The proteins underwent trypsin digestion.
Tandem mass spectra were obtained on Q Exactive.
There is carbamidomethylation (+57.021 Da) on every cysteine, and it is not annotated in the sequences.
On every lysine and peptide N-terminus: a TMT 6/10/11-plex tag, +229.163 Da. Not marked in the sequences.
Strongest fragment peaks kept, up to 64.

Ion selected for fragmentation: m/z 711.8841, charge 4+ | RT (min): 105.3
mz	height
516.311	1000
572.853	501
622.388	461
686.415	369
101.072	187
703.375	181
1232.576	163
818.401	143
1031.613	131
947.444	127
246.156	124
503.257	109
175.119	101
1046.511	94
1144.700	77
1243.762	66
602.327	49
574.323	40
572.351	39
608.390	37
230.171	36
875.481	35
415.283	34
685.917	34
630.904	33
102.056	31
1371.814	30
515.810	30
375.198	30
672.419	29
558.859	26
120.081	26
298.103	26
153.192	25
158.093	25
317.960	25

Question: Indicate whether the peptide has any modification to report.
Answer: No, none.

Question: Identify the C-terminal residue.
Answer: Arginine, R.

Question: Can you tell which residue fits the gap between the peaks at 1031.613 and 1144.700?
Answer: The residue matching the gap of 113.087 is leucine or isoleucine (L/I), residue mass 113.084.

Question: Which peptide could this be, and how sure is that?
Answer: KLESDLVQIQGEVEDTVQEAR
Confidence: 99%

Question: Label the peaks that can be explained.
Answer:
* 101.072 = imm(Q)
* 102.056 = imm(E)
* 158.093 = y1-17
* 175.119 = y1
* 230.171 = intact tag
* 246.156 = y2
* 375.198 = y3
* 415.283 = b3^2+
* 503.257 = y4
* 516.311 = b5^2+
* 572.853 = b6^2+
* 602.327 = y5
* 622.388 = b7^2+
* 686.415 = b8^2+
* 703.375 = y6
* 818.401 = y7
* 947.444 = y8
* 1031.613 = b5
* 1046.511 = y9
* 1144.700 = b6
* 1232.576 = y11
* 1243.762 = b7
* 1371.814 = b8